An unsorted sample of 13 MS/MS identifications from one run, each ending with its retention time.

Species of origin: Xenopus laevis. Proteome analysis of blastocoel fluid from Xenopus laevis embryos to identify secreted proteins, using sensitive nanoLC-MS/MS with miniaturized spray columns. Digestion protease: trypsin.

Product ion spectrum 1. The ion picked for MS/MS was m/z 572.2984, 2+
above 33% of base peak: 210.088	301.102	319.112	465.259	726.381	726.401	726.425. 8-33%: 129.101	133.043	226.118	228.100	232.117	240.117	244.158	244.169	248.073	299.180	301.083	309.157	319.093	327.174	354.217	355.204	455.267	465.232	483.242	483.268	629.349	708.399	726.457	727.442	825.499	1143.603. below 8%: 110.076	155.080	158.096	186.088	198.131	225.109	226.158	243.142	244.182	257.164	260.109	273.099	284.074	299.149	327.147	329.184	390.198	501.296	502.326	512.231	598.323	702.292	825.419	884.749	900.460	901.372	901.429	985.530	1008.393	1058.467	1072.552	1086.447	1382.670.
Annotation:
244.169 → y2 +PK
501.296 → y4 +KE
726.425 → y7 +PGA
825.499 → y8 +V
985.530 → y9 +C[Carbamidomethyl]
1072.552 → y10 +S
319.112 → b3 +ASC[Carbamidomethyl]
900.460 → b9
129.101 → y1-H2O
226.158 → y2-H2O
355.204 → y3-H2O
708.399 → y7-H2O
301.102 → b3-H2O
1143.603 → parent
226.118 → internal PGA
257.164 → internal GAK
329.184 → internal AKE
354.217 → internal PGAK
483.268 → internal PGAKE
133.043 → C(cam) immonium
Peptide call: ASC[Carbamidomethyl]VPGAKEPK [confident]
Recorded at 112.7 min

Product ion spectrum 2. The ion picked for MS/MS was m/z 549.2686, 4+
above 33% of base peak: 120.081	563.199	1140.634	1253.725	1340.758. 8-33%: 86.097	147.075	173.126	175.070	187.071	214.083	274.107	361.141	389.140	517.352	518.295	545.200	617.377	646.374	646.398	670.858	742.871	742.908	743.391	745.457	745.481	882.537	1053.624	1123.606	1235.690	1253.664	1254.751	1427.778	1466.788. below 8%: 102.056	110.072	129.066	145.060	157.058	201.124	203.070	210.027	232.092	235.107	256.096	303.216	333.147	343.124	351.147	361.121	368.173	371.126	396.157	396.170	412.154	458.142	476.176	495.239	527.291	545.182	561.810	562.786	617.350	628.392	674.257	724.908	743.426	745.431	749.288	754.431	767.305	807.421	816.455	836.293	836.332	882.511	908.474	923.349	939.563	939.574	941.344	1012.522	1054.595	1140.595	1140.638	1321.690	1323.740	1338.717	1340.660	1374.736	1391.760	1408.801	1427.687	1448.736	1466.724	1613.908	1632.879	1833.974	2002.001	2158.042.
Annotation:
303.216 → y2 +RK
517.352 → y4 +TL
173.126 → y4+++
646.398 → y5 +E
745.457 → y6 +V
882.511 → y7 +H
939.563 → y8 +G
1053.624 → y9 +N
527.291 → y9++
1140.595 → y10 +S
1253.725 → y11 +L
1340.758 → y12 +S
670.858 → y12++
1427.778 → y13 +S
742.908 → y14++ +G
816.455 → y15++ +F
1833.974 → y17 +SD
175.070 → b2 +SS
232.092 → b3 +G
361.141 → b4 +E
563.199 → b6 +SD
767.305 → b8 +FG
941.344 → b10 +SS
628.392 → y5-H2O
518.295 → y9-H2O++
1123.606 → y10-NH3
561.810 → y10-H2O++
1235.690 → y11-H2O
1323.740 → y12-NH3
1466.788 → y14-H2O
1613.908 → y15-H2O
807.421 → y15-H2O++
908.474 → y17-H2O++
2002.001 → y19-H2O
157.058 → b2-H2O
214.083 → b3-H2O
343.124 → b4-H2O
545.182 → b6-H2O
749.288 → b8-H2O
836.293 → b9-H2O
923.349 → b10-H2O
147.075 → a2
333.147 → a4
145.060 → internal SG
187.071 → internal GE
201.124 → internal SL
203.070 → internal SD
256.096 → internal SGE-H2O
274.107 → internal SGE
389.140 → internal GESD
396.170 → internal SNGH
86.097 → L/I immonium
102.056 → E immonium
110.072 → H immonium
120.081 → F immonium
Peptide call: SSGESDFGSSLSNGHVETLRK [confident]
Recorded at 135.0 min

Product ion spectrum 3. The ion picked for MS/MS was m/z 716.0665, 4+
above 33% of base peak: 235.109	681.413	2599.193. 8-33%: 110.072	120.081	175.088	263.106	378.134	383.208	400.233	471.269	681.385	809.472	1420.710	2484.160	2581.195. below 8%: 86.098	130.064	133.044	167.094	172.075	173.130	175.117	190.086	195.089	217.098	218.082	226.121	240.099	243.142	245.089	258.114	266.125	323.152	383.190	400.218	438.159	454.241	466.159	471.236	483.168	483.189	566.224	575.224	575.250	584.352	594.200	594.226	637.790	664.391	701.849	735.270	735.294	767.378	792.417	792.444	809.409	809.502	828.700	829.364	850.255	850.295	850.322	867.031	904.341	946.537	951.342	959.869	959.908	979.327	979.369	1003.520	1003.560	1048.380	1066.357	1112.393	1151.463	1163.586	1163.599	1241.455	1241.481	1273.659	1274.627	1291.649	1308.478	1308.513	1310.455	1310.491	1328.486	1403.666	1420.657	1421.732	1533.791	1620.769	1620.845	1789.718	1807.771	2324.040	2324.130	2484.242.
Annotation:
175.117 → y1 +R
400.233 → y3 +PQ
471.269 → y4 +A
584.352 → y5 +I
681.413 → y6 +P
809.472 → y7 +Q
946.537 → y8 +H
1003.560 → y9 +G
1163.586 → y10 +C[Carbamidomethyl]
1291.649 → y11 +Q
1420.657 → y12 +E
1533.791 → y13 +L
767.378 → y13++
1620.769 → y14 +S
2324.040 → y20
2484.160 → y21 +C[Carbamidomethyl]
828.700 → y21+++
2599.193 → y22 +D
867.031 → y22+++
263.106 → b2 +DF
378.134 → b3 +D
1112.393 → b9
1241.455 → b10 +E
1328.486 → b11 +S
383.208 → y3-NH3
454.241 → y4-NH3
664.391 → y6-NH3
792.444 → y7-NH3
1274.627 → y11-NH3
637.790 → y11-NH3++
1403.666 → y12-NH3
701.849 → y12-H2O++
2581.195 → y22-H2O
245.089 → b2-H2O
979.369 → b8-H2O
1310.455 → b11-H2O
235.109 → a2
167.094 → internal GH-CO
195.089 → internal GH
226.121 → internal QP
240.099 → internal EQ-H2O
258.114 → internal EQ
266.125 → internal HQ
323.152 → internal GHQ
483.189 → internal QC[Carbamidomethyl]GH
86.098 → L/I immonium
110.072 → H immonium
120.081 → F immonium
133.044 → C(cam) immonium
Peptide call: DFDC[Carbamidomethyl]TDRSDESLEQC[Carbamidomethyl]GHQPIAPQR [confident]
Recorded at 135.2 min

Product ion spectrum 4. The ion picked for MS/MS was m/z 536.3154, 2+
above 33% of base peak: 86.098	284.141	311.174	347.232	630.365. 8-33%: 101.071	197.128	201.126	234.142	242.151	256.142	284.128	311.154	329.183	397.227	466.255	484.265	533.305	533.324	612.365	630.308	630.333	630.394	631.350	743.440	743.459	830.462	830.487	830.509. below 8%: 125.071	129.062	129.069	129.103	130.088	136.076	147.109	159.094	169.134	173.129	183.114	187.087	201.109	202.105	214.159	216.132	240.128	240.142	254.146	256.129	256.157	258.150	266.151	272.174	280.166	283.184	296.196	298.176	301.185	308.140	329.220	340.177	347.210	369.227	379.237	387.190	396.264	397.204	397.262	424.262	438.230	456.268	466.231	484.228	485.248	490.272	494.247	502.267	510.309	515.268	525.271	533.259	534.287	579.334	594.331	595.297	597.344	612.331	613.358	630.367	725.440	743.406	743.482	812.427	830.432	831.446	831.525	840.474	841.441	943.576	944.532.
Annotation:
147.109 → y1 +K
234.142 → y2 +S
347.232 → y3 +L
533.305 → y4 +W
630.365 → y5 +P
743.440 → y6 +I
830.487 → y7 +S
943.576 → y8 +L
129.069 → b2 +GA
242.151 → b3 +L
329.183 → b4 +S
129.103 → y1-H2O
130.088 → y1-NH3
216.132 → y2-H2O
329.220 → y3-H2O
612.365 → y5-H2O
613.358 → y5-NH3
725.440 → y6-H2O
311.174 → b4-H2O
424.262 → b5-H2O
101.071 → a2
214.159 → a3
301.185 → a4
173.129 → internal LS-CO
183.114 → internal LS-H2O
201.126 → internal LS
256.142 → internal PW-CO
280.166 → internal SIP-H2O
284.141 → internal PW
298.176 → internal SIP
397.227 → internal IPW
484.265 → internal SIPW
510.309 → internal IPWL
86.098 → L/I immonium
159.094 → W immonium
Peptide call: GALSIPWLSK [confident]
Recorded at 166.0 min

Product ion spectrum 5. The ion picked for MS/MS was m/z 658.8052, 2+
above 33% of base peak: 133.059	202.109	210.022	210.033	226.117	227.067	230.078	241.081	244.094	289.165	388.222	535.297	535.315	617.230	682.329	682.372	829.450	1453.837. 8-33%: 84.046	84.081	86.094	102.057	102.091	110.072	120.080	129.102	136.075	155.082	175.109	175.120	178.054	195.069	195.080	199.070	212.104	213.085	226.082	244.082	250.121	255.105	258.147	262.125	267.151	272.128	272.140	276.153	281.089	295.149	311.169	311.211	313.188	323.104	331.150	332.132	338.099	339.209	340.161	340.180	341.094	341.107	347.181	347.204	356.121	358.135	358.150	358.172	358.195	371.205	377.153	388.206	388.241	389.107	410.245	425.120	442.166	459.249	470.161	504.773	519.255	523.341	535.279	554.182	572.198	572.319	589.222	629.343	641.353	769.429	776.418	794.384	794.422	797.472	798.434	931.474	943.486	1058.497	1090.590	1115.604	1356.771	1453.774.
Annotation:
175.120 → y1 +R
289.165 → y2 +N
388.222 → y3 +V
535.297 → y4 +F
682.372 → y5 +F
829.450 → y6 +F
943.486 → y7 +N
1058.497 → y8 +D
272.140 → y2-NH3
371.205 → y3-NH3
241.081 → b2-H2O
356.121 → b3-H2O
470.161 → b4-H2O
617.230 → b5-H2O
102.057 → a1
377.153 → internal DNF
84.046 → E-H2O immonium
120.080 → F immonium
Peptide call: EEDNFFFVNR [confident]
Recorded at 142.4 min

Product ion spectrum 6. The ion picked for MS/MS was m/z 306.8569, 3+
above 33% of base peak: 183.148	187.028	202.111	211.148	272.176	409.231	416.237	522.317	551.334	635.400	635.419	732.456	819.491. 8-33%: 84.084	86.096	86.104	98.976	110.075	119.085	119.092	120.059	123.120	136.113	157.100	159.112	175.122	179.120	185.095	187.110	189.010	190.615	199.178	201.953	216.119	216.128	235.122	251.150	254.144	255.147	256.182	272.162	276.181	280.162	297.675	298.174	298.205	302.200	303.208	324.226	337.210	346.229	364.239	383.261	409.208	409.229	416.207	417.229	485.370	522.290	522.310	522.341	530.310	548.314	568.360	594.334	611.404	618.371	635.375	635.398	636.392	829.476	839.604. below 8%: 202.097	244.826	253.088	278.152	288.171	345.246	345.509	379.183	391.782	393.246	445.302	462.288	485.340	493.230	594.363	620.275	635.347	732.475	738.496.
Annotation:
175.122 → y1 +R
272.176 → y2 +P
409.231 → y3 +H
522.317 → y4 +I
635.398 → y5 +L
732.456 → y6 +P
244.826 → y6+++
819.491 → y7 +S
187.110 → b2 +VS
255.147 → y2-NH3
618.371 → y5-NH3
159.112 → a2
298.174 → internal SPL
324.226 → internal PLI
364.239 → internal LIH
86.096 → L/I immonium
110.075 → H immonium
Peptide call: VSPLIHPR [confident]
Recorded at 121.6 min

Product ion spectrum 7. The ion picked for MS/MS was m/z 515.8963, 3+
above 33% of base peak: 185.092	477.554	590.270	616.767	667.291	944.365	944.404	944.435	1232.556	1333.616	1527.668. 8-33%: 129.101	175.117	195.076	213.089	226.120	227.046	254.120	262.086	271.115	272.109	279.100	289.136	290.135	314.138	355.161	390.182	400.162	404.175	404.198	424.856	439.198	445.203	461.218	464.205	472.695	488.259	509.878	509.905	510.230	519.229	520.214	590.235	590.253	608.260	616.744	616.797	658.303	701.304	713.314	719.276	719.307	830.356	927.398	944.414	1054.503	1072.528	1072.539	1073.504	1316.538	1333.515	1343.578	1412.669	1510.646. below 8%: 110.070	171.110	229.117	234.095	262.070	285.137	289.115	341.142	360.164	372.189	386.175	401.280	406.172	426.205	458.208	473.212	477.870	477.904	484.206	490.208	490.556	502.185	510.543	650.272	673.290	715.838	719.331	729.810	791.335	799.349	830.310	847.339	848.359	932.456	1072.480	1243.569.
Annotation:
175.117 → y1 +R
290.135 → y2 +D
404.198 → y3 +N
519.229 → y4 +D
590.253 → y5 +A
719.307 → y6 +E
360.164 → y6++
847.339 → y7 +Q
944.404 → y8 +P
472.695 → y8++
1072.480 → y9 +K
1232.556 → y10 +C[Carbamidomethyl]
616.767 → y10++
1333.616 → y11 +T
667.291 → y11++
445.203 → y11+++
715.838 → y12++ +P
477.554 → y12+++
213.089 → b2 +DP
314.138 → b3 +T
386.175 → y3-H2O
502.185 → y4-NH3
701.304 → y6-H2O
830.310 → y7-NH3
927.398 → y8-NH3
464.205 → y8-NH3++
1054.503 → y9-H2O
608.260 → y10-NH3++
1316.538 → y11-NH3
658.303 → y11-H2O++
1412.669 → y12-H2O
195.076 → b2-H2O
341.142 → b6-H2O++
185.092 → a2
509.878 → parent-H2O+++
510.230 → parent-NH3+++
226.120 → internal PQ
234.095 → internal TC[Carbamidomethyl]-CO
262.086 → internal TC[Carbamidomethyl]
289.136 → internal C[Carbamidomethyl]K
355.161 → internal PQE
390.182 → internal TC[Carbamidomethyl]K
426.205 → internal PQEA
Peptide call: DPTC[Carbamidomethyl]KPQEADNDR [confident]
Recorded at 113.4 min

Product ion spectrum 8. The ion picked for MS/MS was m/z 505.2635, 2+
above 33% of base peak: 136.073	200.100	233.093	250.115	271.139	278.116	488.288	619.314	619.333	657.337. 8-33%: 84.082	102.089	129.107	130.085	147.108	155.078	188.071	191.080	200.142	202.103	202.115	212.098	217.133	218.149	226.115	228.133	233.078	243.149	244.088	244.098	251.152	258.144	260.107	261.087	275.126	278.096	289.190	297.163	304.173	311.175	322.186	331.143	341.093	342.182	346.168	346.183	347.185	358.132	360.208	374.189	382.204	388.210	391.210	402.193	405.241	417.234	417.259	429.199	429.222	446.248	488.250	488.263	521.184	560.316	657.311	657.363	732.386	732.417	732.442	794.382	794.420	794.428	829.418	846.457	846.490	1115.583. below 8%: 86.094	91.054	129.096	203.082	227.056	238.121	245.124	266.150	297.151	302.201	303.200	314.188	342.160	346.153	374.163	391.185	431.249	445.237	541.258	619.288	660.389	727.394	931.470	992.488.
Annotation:
147.108 → y1 +K
218.149 → y2 +A
289.190 → y3 +A
417.234 → y5 +GA
488.288 → y6 +A
619.314 → y7 +M
732.417 → y8 +L
846.457 → y9 +N
278.116 → b2 +YN
391.210 → b3 +L
130.085 → y1-NH3
200.142 → y2-H2O
829.418 → y9-NH3
260.107 → b2-H2O
261.087 → b2-NH3
374.163 → b3-NH3
136.073 → a1
250.115 → a2
271.139 → internal AGAA
331.143 → internal MAGA
84.082 → K-NH3 immonium
86.094 → L/I immonium
Peptide call: YNLMAGAAAK [confident]
Recorded at 134.9 min

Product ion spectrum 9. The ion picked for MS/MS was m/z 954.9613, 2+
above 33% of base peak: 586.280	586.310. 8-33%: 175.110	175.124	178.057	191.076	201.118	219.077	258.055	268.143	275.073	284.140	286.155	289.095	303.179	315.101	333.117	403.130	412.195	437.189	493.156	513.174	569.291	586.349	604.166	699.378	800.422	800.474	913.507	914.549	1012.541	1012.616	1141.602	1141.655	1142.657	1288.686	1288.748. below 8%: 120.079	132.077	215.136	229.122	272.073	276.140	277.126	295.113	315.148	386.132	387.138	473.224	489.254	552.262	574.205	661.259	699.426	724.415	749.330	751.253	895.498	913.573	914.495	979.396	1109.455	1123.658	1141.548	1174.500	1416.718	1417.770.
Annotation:
175.124 → y1 +R
303.179 → y2 +Q
489.254 → y3 +W
586.310 → y4 +P
699.378 → y5 +I
800.422 → y6 +T
913.507 → y7 +L
1012.616 → y8 +V
1141.655 → y9 +E
1288.686 → y10 +F
1416.718 → y11 +Q
219.077 → b2 +SM
333.117 → b3 +N
493.156 → b4 +C[Carbamidomethyl]
1109.455 → b9
286.155 → y2-NH3
569.291 → y4-NH3
895.498 → y7-H2O
1123.658 → y9-H2O
315.101 → b3-H2O
604.166 → b5-NH3
751.253 → b6-NH3
979.396 → b8-NH3
191.076 → a2
215.136 → internal LT
275.073 → internal NC[Carbamidomethyl]
284.140 → internal PW
289.095 → internal C[Carbamidomethyl]Q
403.130 → internal NC[Carbamidomethyl]Q
412.195 → internal PWQ
120.079 → F immonium
Peptide call: SMNC[Carbamidomethyl]QFEVLTIPWQR [confident]
Recorded at 168.9 min

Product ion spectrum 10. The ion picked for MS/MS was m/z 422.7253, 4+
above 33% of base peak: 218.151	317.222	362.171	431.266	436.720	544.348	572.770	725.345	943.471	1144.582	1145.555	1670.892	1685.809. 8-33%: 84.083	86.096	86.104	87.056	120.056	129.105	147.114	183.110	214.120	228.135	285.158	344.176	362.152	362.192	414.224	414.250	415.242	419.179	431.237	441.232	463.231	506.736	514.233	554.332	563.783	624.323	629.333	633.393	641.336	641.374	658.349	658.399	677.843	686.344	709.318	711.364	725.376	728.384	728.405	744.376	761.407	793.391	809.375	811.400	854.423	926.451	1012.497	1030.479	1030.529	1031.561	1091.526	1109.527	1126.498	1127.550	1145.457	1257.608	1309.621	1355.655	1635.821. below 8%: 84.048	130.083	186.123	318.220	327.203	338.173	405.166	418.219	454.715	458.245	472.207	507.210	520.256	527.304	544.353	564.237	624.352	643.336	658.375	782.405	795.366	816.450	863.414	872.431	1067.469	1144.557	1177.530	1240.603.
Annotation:
147.114 → y1 +K
218.151 → y2 +A
317.222 → y3 +V
431.266 → y4 +N
544.348 → y5 +L
658.399 → y6 +N
816.450 → y8 +AS
643.336 → b5
744.376 → b6 +T
872.431 → b7 +Q
436.720 → b7++
943.471 → b8 +A
1030.479 → b9 +S
344.176 → b9+++
1144.557 → b10 +N
572.770 → b10++
1257.608 → b11 +L
629.333 → b11++
686.344 → b12++ +N
129.105 → y1-H2O
130.083 → y1-NH3
414.224 → y4-NH3
527.304 → y5-NH3
641.374 → y6-NH3
728.384 → y7-NH3
854.423 → b7-H2O
926.451 → b8-NH3
463.231 → b8-H2O++
1012.497 → b9-H2O
506.736 → b9-H2O++
1126.498 → b10-H2O
1127.550 → b10-NH3
563.783 → b10-H2O++
1240.603 → b11-NH3
677.843 → b12-NH3++
418.219 → parent-H2O++++
186.123 → internal NV-CO
214.120 → internal NV
228.135 → internal NL
285.158 → internal NVA
327.203 → internal LNV
84.048 → E-H2O immonium
84.083 → K-NH3 immonium
86.096 → L/I immonium
87.056 → N immonium
318.220 → y3 13C
Peptide call: KRDENTQASNLNVAK [confident]
Recorded at 114.3 min

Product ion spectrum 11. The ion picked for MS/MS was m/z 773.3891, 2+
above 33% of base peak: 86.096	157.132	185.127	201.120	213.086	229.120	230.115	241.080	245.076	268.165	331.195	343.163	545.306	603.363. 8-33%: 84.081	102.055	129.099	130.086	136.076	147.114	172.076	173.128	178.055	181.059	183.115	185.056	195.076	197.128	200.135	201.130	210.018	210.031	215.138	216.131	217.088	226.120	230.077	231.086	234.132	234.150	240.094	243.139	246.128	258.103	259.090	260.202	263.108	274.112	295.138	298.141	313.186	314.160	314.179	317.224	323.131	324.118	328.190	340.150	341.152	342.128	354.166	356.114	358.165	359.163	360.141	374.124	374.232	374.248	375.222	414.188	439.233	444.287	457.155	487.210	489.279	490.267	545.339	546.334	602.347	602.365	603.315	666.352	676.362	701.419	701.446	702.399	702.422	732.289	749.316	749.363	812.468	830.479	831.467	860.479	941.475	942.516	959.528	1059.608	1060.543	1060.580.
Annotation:
147.114 → y1 +K
260.202 → y2 +L
374.232 → y3 +N
489.279 → y4 +D
602.347 → y5 +L
701.419 → y6 +V
830.479 → y7 +E
1059.608 → y9 +TQ
229.120 → b2 +ID
358.165 → b3 +E
487.210 → b4 +E
130.086 → y1-NH3
812.468 → y7-H2O
941.475 → y8-NH3
340.150 → b3-H2O
201.120 → a2
328.190 → internal VLD
341.152 → internal ETQ-H2O
342.128 → internal EET-H2O
343.163 → internal LDN
356.114 → internal DEE-H2O
359.163 → internal ETQ
360.141 → internal EET
374.124 → internal DEE
84.081 → K-NH3 immonium
86.096 → L/I immonium
102.055 → E immonium
Peptide call: IDEETQEVLDNLK [confident]
Recorded at 139.8 min

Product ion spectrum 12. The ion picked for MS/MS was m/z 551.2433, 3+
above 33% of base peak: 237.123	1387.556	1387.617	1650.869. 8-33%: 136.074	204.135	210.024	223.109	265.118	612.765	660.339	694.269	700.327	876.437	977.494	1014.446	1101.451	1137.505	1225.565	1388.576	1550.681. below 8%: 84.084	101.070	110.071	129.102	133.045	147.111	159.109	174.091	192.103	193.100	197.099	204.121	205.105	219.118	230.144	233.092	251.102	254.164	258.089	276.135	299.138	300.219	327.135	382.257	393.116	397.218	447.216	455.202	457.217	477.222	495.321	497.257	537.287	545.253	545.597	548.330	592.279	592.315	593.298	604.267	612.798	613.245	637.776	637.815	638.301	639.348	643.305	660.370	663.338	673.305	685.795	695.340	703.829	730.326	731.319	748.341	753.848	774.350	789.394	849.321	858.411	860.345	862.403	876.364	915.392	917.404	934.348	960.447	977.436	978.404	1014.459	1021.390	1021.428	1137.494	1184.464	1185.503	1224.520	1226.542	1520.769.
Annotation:
147.111 → y1 +K
204.135 → y2 +G
447.216 → y4 +QD
660.339 → y6 +GR
789.394 → y7 +E
876.437 → y8 +S
977.436 → y9 +T
1137.494 → y10 +C[Carbamidomethyl]
1224.520 → y11 +S
612.765 → y11++
1387.617 → y12 +Y
1550.681 → y13 +Y
265.118 → b2 +TY
129.102 → y1-H2O
643.305 → y6-NH3
858.411 → y8-H2O
960.447 → y9-NH3
604.267 → y11-NH3++
685.795 → y12-NH3++
237.123 → a2
545.253 → parent-H2O+++
223.109 → internal YS-CO
233.092 → internal YS-H2O
251.102 → internal YS
299.138 → internal YY-CO
327.135 → internal YY
457.217 → internal GRQD
101.070 → Q immonium
133.045 → C(cam) immonium
136.074 → Y immonium
545.597 → parent-H2O+++ 13C
Peptide call: TYYSC[Carbamidomethyl]TSEGRQDGK [confident]
Recorded at 117.2 min

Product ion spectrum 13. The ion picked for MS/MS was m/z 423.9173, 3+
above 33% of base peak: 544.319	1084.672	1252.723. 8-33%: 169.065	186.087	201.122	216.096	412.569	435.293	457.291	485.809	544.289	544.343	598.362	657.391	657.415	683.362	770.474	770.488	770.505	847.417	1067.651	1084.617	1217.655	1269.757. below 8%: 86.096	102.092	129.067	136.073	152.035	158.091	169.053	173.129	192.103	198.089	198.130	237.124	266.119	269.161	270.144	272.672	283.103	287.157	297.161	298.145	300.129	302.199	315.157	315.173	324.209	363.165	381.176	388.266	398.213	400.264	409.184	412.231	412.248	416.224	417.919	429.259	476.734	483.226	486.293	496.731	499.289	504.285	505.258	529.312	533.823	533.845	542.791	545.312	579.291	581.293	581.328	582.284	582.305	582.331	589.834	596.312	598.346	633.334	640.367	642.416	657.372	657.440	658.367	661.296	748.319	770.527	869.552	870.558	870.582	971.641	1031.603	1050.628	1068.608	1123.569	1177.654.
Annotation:
400.264 → y3 +PRK
457.291 → y4 +G
544.319 → y5 +S
272.672 → y5++
657.415 → y6 +L
770.488 → y7 +L
869.552 → y8 +V
435.293 → y8++
485.809 → y9++ +T
324.209 → y9+++
1084.672 → y10 +N
186.087 → b2 +GQ
300.129 → b3 +N
640.367 → y6-NH3
1067.651 → y10-NH3
533.823 → y10-H2O++
598.346 → y11-NH3++
169.065 → b2-NH3
283.103 → b3-NH3
483.226 → b5-NH3
596.312 → b6-NH3
158.091 → a2
417.919 → parent-H2O+++
297.161 → internal NTV-H2O
315.173 → internal NTV
398.213 → internal SGPR
86.096 → L/I immonium
Peptide call: GQNTVLLSGPRK [confident]
Recorded at 124.4 min